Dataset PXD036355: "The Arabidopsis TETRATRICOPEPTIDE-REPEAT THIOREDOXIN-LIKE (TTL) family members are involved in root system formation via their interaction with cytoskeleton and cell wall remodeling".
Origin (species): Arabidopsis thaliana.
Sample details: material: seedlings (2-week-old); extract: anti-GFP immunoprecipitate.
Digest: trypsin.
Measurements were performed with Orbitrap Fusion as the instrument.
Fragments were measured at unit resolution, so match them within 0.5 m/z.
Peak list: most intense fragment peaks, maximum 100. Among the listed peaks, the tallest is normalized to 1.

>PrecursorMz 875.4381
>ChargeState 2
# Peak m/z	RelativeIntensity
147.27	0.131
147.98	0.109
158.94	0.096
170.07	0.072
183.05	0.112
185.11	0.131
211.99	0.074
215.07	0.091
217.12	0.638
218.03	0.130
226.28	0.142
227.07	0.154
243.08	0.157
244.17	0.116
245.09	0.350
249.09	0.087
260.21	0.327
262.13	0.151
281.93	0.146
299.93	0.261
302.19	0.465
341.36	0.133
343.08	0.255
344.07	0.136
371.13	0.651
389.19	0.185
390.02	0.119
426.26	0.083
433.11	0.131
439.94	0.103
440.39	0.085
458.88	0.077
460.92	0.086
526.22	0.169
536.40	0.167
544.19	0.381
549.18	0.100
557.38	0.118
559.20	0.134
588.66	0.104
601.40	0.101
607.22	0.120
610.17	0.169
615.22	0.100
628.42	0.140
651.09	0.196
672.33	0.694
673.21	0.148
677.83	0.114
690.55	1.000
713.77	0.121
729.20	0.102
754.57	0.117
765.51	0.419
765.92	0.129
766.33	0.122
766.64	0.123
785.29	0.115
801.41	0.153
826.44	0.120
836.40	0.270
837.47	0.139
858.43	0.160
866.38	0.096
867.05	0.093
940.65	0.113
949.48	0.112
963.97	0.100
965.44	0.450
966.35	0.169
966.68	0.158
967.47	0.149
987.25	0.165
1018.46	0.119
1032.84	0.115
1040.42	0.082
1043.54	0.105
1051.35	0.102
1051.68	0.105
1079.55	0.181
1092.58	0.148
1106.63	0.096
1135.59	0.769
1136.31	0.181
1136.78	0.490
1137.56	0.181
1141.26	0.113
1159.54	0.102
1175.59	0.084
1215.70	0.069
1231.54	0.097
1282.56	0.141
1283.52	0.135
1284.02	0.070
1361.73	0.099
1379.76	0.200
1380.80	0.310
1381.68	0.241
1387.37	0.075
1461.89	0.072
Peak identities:
ion	m/z
y2+ +LK	260.21
y3+ +E	389.19
y4+ +F	536.40
y5+ +A	607.22
y7+ +GT	765.51
y8+ +A	836.40
y9+ +E	965.44
y11+ +GL	1135.59
y12+ +F	1282.56
y13+ +P	1379.76
y13++	690.55
b4+	371.13
b6+ +PF	615.22
b7+ +G	672.33
b8+ +L	785.29
a2+	185.11
a4+	343.08
y13-H2O+ or b14+	1361.73
parent-H2O++	866.38
b7+ isotope	673.21
y8+ isotope	837.47
y9+ isotope	966.35
y12+ isotope	1283.52
Top candidate: [Gln->pyro-Glu]-QTSAPFGLEAGTAFELK
Confidence: high, 99%
Modified residues: cyclisation to pyroglutamate on the N-terminus; Elemental formula: C80H120N18O26; Monoisotopic mass: 1748.8621 Da; Mass error: -0.3 ppm; Bond coverage: 11 of 16; From protein: Jacalin-related lectin 33 (JAL33, O04311); Protein positions: 255-271; Taxon: Arabidopsis thaliana; Stretches of unproven order: Q1-A4, G11-T12, L16-K17